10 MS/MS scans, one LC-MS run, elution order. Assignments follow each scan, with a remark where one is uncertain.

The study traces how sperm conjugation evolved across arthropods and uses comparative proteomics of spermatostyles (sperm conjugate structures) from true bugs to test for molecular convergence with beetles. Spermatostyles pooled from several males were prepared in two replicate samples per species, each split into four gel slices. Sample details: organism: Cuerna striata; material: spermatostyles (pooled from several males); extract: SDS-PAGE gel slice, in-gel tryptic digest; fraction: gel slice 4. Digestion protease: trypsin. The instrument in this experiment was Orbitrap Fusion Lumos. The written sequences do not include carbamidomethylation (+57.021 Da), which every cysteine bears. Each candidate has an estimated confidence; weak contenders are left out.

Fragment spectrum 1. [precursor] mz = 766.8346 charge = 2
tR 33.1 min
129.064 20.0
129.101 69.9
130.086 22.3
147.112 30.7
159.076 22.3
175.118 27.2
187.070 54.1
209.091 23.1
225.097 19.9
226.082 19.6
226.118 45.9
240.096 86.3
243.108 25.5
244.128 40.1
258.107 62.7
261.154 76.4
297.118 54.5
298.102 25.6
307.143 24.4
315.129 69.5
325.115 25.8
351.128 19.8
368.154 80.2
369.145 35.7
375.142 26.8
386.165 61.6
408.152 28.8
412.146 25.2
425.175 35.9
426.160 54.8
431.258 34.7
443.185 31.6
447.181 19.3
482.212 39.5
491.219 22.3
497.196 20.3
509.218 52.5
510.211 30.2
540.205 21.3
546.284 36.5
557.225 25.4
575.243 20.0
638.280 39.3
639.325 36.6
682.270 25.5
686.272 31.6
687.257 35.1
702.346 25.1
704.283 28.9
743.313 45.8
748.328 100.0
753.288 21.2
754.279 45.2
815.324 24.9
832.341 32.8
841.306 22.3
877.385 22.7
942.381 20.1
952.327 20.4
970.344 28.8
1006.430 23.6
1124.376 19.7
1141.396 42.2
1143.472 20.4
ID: QNFHEDSEN[Deamidated]GINK
Certainty: confident, 98%
Next best: none in contention
Matched intensity: 30% | Stretches of unproven order: Q1-N2, D6-E8, G10-I11
Fragment matches: {"147.112": "y1+", "261.154": "y2+", "431.258": "y4+", "546.284": "y5+", "877.385": "y8+", "1006.430": "y9+", "1143.472": "y10+", "243.108": "b2+", "129.101": "y1-H2O+", "130.086": "y1-NH3+", "244.128": "y2-NH3+", "225.097": "b2-H2O+", "226.082": "b2-NH3+", "509.218": "b4-H2O+", "510.211": "b4-NH3+", "753.288": "b6-H2O+", "754.279": "b6-NH3+", "841.306": "b7-NH3+", "970.344": "b8-NH3+", "1141.396": "b10-H2O+"}

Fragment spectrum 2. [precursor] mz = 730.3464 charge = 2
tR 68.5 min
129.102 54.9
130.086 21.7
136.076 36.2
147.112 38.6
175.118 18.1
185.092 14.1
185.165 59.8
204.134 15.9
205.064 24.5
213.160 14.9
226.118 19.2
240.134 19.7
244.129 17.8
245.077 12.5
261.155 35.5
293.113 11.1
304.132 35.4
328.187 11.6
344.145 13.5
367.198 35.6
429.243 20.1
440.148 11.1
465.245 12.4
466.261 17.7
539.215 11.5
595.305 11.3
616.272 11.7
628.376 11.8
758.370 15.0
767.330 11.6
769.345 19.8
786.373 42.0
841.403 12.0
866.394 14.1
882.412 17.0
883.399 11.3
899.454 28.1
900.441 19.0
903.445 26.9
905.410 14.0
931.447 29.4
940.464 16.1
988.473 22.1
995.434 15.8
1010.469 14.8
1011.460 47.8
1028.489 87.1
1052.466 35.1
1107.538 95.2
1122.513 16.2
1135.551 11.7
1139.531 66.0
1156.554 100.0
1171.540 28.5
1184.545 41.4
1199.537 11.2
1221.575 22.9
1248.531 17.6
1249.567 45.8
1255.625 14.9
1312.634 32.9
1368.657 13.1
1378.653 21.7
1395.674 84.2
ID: M[Oxidation]GVQEIAVEGFNK, carrying a sodium ion in place of a proton (+21.982 Da) at an undetermined site
Certainty: probable, 90%
Next best: none in contention
Fragment matches: {"147.112": "y1+", "261.155": "y2+", "465.245": "y4+", "616.272": "y5+", "786.373": "y7+", "899.454": "y8+", "1028.489": "y9+", "1156.554": "y10+", "1255.625": "y11+", "1312.634": "y12+", "205.064": "b2+", "304.132": "b3+", "995.434": "b9+", "1052.466": "b10+", "1199.537": "b11+", "129.102": "y1-H2O+", "130.086": "y1-NH3+", "244.129": "y2-NH3+", "769.345": "y7-NH3+", "1011.460": "y9-NH3+", "1139.531": "y10-NH3+", "240.134": "b3-CH4SO+", "931.447": "b9-CH4SO+", "988.473": "b10-CH4SO+", "1171.540": "a11+"}

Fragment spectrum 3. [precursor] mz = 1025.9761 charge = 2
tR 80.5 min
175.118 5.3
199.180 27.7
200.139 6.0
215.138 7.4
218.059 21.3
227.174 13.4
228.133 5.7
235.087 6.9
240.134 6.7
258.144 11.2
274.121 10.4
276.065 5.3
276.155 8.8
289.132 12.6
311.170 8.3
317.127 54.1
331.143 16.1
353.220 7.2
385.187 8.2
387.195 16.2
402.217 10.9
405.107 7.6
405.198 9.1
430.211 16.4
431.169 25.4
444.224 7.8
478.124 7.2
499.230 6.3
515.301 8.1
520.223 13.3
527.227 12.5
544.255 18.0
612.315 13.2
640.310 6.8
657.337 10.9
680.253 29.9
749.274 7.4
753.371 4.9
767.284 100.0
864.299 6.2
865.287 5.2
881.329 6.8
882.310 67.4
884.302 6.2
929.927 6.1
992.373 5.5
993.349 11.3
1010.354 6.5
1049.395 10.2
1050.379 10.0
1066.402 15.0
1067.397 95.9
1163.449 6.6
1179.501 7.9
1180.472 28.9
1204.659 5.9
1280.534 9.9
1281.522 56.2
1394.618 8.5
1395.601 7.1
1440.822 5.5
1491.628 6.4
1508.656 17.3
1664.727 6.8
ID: ILCGVNITLGQN[Deamidated]SCDEEK
Certainty: probable, 95%
Next best: none in contention
Matched intensity: 78% | Stretches of unproven order: E17-K18
Fragment matches: {"276.155": "y2+", "405.198": "y3+", "520.223": "y4+", "680.253": "y5+", "767.284": "y6+", "882.310": "y7+", "1010.354": "y8+", "1067.397": "y9+", "1180.472": "y10+", "1281.522": "y11+", "1394.618": "y12+", "1508.656": "y13+", "1664.727": "y15+", "227.174": "b2+", "444.224": "b4+", "657.337": "b6+", "258.144": "y2-H2O+", "749.274": "y6-H2O+", "864.299": "y7-H2O+", "865.287": "y7-NH3+", "992.373": "y8-H2O+", "993.349": "y8-NH3+", "1049.395": "y9-H2O+", "1050.379": "y9-NH3+", "1163.449": "y10-NH3+", "1491.628": "y13-NH3+", "640.310": "b6-NH3+", "199.180": "a2+", "200.139": "internal-NI-CO", "215.138": "internal-IT", "218.059": "internal-CG", "228.133": "internal-NI", "274.121": "internal-LC", "276.065": "internal-CD", "317.127": "internal-CGV", "331.143": "internal-LCG", "405.107": "internal-CDE", "430.211": "internal-LCGV", "431.169": "internal-CGVN", "478.124": "internal-N[Deamidated]SCD"}

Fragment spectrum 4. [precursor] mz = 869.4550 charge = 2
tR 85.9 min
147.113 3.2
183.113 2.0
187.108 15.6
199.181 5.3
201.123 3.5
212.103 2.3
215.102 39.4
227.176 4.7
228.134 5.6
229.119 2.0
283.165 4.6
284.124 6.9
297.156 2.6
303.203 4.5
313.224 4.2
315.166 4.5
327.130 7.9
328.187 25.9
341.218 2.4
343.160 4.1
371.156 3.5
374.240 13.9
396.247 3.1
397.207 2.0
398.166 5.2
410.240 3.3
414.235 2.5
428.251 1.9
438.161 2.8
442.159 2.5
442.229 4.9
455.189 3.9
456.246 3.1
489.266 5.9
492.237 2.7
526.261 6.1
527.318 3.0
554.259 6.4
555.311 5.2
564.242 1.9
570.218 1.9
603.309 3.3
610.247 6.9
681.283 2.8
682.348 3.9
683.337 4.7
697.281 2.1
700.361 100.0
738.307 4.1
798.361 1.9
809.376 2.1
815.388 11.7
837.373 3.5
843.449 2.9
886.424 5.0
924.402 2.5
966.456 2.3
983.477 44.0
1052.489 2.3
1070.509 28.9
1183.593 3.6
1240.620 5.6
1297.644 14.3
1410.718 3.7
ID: no reliable match

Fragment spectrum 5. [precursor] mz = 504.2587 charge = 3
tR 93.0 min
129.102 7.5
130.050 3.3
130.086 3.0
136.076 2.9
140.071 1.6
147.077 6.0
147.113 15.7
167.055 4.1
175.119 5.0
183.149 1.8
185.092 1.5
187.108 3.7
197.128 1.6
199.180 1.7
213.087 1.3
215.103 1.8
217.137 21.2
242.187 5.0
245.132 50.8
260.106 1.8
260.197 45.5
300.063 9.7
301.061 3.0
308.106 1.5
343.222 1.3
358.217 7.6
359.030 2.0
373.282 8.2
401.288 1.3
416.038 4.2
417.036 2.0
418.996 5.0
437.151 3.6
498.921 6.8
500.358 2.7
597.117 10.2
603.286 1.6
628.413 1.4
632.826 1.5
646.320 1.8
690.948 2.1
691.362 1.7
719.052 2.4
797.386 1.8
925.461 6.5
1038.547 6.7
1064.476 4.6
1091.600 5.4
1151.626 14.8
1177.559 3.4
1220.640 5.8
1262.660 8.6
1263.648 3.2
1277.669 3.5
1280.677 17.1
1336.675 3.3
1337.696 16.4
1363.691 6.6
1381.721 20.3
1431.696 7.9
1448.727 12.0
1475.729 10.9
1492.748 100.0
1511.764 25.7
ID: unidentified

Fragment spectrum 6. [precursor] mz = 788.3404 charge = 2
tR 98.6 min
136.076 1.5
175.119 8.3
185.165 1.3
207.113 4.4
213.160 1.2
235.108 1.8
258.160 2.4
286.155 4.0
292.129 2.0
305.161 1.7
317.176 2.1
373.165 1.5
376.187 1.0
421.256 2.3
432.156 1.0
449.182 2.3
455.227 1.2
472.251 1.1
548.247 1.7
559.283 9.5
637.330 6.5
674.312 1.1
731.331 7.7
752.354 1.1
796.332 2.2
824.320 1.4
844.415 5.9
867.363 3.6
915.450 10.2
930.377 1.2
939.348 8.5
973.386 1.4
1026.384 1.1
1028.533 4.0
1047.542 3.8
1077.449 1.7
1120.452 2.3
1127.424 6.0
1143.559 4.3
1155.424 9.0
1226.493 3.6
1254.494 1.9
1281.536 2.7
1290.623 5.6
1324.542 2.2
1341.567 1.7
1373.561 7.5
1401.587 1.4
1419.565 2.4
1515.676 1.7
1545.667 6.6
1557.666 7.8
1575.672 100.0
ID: SFGFFSEDSEVFR, carrying a sodium ion in place of a proton (+21.982 Da) at an undetermined site
Certainty: probable, 90%
Next best: none in contention
Fragment matches: {"175.119": "y1+", "421.256": "y3+", "637.330": "y5+", "752.354": "y6+", "1341.567": "y11+", "235.108": "b2+", "292.129": "b3+", "824.320": "b7+", "939.348": "b8+", "1026.384": "b9+", "1155.424": "b10+", "1254.494": "b11+", "305.161": "y2-NH3+", "973.386": "y8-NH3+", "1120.452": "y9-NH3+", "1324.542": "y11-NH3+", "207.113": "a2+", "796.332": "a7+", "1127.424": "a10+", "1226.493": "a11+", "1575.672": "precursor+", "376.187": "internal-EVF"}

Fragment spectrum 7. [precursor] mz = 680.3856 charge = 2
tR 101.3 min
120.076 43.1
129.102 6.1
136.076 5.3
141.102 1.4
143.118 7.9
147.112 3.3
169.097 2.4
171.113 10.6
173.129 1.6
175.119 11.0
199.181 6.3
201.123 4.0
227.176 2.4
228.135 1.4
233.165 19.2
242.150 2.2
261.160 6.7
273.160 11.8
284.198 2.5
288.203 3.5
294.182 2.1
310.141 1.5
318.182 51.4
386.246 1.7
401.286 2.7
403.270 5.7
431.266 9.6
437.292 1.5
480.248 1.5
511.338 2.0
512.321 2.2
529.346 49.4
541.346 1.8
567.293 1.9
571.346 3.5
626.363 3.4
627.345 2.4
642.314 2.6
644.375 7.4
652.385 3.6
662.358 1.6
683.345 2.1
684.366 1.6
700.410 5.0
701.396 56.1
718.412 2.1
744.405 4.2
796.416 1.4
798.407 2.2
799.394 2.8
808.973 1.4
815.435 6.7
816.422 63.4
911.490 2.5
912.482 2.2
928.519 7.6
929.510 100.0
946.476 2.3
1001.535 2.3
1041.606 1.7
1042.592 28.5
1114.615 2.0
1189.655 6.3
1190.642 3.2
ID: GLFIIDGN[Deamidated]QILR
Certainty: confident, 99%
Next best: none in contention
Matched intensity: 76% | Stretches of unproven order: G1-L2
Fragment matches: {"175.119": "y1+", "288.203": "y2+", "401.286": "y3+", "529.346": "y4+", "644.375": "y5+", "701.396": "y6+", "816.422": "y7+", "929.510": "y8+", "1042.592": "y9+", "1189.655": "y10+", "171.113": "b2+", "318.182": "b3+", "431.266": "b4+", "511.338": "y4-H2O+", "512.321": "y4-NH3+", "627.345": "y5-NH3+", "684.366": "y6-NH3+", "798.407": "y7-H2O+", "799.394": "y7-NH3+", "911.490": "y8-H2O+", "912.482": "y8-NH3+", "143.118": "a2+", "403.270": "a4+", "199.181": "internal-II-CO", "227.176": "internal-II", "233.165": "internal-LF-CO", "242.150": "internal-QI", "261.160": "internal-LF"}

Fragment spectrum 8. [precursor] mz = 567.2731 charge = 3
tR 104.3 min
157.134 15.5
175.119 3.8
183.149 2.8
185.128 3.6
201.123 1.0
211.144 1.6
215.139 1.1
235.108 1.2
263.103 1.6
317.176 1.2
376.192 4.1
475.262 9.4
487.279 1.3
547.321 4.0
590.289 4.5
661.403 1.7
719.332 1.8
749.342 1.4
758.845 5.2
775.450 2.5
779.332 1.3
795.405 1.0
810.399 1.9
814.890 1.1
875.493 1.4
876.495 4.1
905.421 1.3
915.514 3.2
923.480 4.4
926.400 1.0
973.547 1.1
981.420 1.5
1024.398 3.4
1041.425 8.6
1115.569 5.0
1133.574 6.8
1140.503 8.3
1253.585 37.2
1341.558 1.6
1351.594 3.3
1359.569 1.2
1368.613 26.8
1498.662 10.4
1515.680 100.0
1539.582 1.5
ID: unidentified

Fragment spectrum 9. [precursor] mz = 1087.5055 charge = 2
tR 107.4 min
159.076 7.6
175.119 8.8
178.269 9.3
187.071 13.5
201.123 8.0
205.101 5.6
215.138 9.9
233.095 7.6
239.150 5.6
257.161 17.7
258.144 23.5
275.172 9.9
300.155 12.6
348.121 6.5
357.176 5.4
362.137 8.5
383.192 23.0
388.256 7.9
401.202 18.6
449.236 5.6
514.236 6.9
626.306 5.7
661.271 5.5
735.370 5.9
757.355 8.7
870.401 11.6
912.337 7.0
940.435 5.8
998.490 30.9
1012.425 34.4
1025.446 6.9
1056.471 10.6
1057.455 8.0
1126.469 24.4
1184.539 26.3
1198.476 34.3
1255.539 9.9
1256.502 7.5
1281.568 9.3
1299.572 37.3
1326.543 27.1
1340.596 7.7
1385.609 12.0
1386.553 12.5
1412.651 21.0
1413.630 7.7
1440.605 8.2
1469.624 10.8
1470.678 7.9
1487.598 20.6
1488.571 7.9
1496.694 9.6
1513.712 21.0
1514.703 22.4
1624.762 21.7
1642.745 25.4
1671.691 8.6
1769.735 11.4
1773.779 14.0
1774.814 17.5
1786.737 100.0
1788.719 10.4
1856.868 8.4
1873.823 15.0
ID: DAITMETLDADQIMTDIQK + a sodium ion in place of a proton (+21.982 Da) (site open)
Certainty: probable, 90%
Next best: none in contention
Fragment matches: {"275.172": "y2+", "388.256": "y3+", "735.370": "y6+", "1184.539": "y10+", "1299.572": "y11+", "1412.651": "y12+", "1513.712": "y13+", "757.355": "y13++", "1642.745": "y14+", "1773.779": "y15+", "187.071": "b2+", "300.155": "b3+", "401.202": "b4+", "661.271": "b6+", "1198.476": "b11+", "1326.543": "b12+", "1671.691": "b15+", "1786.737": "b16+", "257.161": "y2-H2O+", "258.144": "y2-NH3+", "1281.568": "y11-H2O+", "1496.694": "y13-NH3+", "1624.762": "y14-H2O+", "1856.868": "y16-H2O+", "383.192": "b4-H2O+", "514.236": "b5-H2O+", "1769.735": "b16-NH3+", "159.076": "a2+", "205.101": "internal-TM-CO", "215.138": "internal-IT", "233.095": "internal-TM", "348.121": "internal-MTD", "357.176": "internal-DIQ", "362.137": "internal-TME", "1514.703": "y13+ isotope"}

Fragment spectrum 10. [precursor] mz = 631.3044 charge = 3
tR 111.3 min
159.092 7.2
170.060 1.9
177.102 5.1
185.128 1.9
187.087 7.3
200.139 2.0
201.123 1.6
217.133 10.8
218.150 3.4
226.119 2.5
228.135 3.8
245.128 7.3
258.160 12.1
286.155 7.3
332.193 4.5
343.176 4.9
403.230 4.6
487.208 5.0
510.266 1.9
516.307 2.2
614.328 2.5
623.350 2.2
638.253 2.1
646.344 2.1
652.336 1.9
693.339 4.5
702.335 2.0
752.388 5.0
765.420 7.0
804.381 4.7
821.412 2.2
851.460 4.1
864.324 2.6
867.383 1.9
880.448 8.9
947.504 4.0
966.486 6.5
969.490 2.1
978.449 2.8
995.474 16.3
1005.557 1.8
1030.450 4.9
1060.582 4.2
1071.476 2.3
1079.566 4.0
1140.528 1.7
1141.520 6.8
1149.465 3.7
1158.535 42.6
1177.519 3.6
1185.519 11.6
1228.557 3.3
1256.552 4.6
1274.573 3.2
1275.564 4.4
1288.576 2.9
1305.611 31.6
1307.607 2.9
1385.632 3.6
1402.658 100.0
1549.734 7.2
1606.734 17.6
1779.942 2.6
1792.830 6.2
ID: VWGFPFYDDINLANAK, carrying a sodium ion in place of a proton (+21.982 Da) at an undetermined site
Certainty: probable, 90%
Next best: none in contention
Fragment matches: {"218.150": "y2+", "332.193": "y3+", "403.230": "y4+", "880.448": "y8+", "995.474": "y9+", "1158.535": "y10+", "1305.611": "y11+", "1402.658": "y12+", "1549.734": "y13+", "1792.830": "y15+", "286.155": "b2+", "343.176": "b3+", "1149.465": "b9+", "200.139": "y2-H2O+", "201.123": "y2-NH3+", "978.449": "y9-NH3+", "1140.528": "y10-H2O+", "1141.520": "y10-NH3+", "1288.576": "y11-NH3+", "1385.632": "y12-NH3+", "258.160": "a2+", "185.128": "internal-LA", "217.133": "internal-FP-CO", "228.135": "internal-IN", "245.128": "internal-FP", "159.092": "Imm-W"}